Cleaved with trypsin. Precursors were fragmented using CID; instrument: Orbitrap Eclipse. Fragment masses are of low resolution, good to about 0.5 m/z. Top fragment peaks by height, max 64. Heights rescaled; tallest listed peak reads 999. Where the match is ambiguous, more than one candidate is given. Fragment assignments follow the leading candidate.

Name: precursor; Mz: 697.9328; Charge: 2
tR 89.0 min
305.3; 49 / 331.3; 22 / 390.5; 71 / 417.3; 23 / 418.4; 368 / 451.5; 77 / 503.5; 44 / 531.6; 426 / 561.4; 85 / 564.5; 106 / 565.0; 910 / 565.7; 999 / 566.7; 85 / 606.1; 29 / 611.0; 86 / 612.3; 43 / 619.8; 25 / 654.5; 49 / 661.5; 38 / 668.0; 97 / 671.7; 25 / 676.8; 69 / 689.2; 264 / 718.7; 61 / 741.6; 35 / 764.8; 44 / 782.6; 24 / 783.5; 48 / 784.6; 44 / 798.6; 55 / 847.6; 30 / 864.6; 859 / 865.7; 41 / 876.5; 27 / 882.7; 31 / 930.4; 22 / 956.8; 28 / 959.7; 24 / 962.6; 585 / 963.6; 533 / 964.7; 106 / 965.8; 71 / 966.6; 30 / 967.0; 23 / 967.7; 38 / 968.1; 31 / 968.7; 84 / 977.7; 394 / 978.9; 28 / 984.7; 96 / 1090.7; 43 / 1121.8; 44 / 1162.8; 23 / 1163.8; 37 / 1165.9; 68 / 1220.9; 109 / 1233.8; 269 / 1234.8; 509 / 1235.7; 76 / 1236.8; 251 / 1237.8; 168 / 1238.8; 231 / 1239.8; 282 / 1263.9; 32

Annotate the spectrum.
390.5 = a1; 418.4 = b1; 503.5 = a2; 531.6 = b2; 561.4 = b7^2; 611.0 = b8^2; 654.5 = y5; 689.2 = parent-H2O^2; 741.6 = b4; 798.6 = b5; 847.6 = y7-NH3; 864.6 = y7; 865.7 = y7 13C; 959.7 = y8-H2O; 977.7 = y8; 984.7 = b6; 1121.8 = b7; 1220.9 = b8

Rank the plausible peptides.
[TMTpro]-LIPLGWHVR
Est. probability: 99%

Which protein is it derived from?
Retinoschisin (Rs1, Q9Z1L4), residues 201 to 209.

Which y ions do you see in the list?
y5, y7 and y8.

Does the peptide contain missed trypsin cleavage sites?
None present.

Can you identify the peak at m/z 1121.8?
The peak at m/z 1121.8 is b7: the first 7 residues (LIPLGWH), charge 1+.